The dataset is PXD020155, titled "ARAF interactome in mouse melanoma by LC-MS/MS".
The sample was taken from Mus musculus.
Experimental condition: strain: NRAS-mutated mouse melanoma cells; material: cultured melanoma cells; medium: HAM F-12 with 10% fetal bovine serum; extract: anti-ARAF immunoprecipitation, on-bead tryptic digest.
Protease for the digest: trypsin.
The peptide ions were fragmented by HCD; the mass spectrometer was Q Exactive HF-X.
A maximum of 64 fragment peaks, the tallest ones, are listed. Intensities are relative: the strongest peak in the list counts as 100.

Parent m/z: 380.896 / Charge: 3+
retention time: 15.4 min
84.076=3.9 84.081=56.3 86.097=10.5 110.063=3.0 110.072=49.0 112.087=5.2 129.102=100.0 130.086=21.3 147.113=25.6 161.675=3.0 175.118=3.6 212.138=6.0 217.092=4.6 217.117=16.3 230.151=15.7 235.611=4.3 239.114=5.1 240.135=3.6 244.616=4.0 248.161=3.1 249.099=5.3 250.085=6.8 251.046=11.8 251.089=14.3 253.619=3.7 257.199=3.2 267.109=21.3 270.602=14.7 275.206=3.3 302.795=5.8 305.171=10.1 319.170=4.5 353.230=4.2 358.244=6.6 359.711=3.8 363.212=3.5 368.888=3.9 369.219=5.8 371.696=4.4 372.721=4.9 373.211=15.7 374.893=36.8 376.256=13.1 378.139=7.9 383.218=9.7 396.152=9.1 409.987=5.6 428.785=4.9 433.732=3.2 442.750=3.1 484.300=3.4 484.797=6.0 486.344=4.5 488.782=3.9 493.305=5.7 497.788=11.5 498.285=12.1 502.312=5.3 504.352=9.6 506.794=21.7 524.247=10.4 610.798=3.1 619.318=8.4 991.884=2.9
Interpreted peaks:
ion	m/z
y1-H2O	129.102
Imm-K-NH3	84.081
Imm-H	110.072
p-H2O^3+	374.893
y1	147.113
b2	267.109
y1-NH3	130.086
y3	376.256
b9^2+ 13C	498.285
b9^2+	497.788
b7^2+	383.218
y3-H2O	358.244
y9-H2O^2+	493.305
b2-H2O	249.099
y9^2+	502.312
a2	239.114
y8-H2O^2+	428.785
b9-H2O^2+	488.782
y2	275.206
y2-H2O	257.199
b8^2+	433.732
Proposed sequence: HETAKVVTKK 0.95
Theoretical neutral mass: 1139.6663 Da
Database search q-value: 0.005
Neutral mass: 1139.666 Da
Order taken from the database: T3-V7